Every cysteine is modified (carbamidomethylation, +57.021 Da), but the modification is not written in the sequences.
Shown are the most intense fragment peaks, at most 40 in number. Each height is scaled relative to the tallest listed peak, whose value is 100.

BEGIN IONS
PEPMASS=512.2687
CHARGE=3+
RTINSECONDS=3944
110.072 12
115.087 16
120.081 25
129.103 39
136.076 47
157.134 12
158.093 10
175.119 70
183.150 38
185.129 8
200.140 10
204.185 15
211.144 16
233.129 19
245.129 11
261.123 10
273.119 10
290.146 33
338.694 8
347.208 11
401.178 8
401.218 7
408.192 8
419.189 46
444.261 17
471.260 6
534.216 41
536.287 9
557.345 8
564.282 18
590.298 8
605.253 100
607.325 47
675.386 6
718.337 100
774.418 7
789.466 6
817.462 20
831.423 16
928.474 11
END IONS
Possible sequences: {"AKFPYPIIADEDR": 0.98}
Explained intensity: 85%
Order not shown by the fragments: A1-K2
Peak identities: 175.119 -> y1, 290.146 -> y2, 419.189 -> y3, 534.216 -> y4, 605.253 -> y5, 718.337 -> y6, 831.423 -> y7, 928.474 -> y8, 200.140 -> b2, 347.208 -> b3, 444.261 -> b4, 607.325 -> b5, 817.462 -> b7, 158.093 -> y1-NH3, 273.119 -> y2-NH3, 401.178 -> y3-H2O, 590.298 -> b5-NH3, 789.466 -> a7, 157.134 -> int(IA-CO), 183.150 -> int(PI-CO), 185.129 -> int(IA), 211.144 -> int(PI), 233.129 -> int(PY-CO), 245.129 -> int(FP), 261.123 -> int(PY), 408.192 -> int(FPY), 471.260 -> int(PYPI), 536.287 -> int(KFPY), 120.081 -> imm(F), 136.076 -> imm(Y)

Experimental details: Proteins were cut into peptides with trypsin. Data were collected on Q Exactive.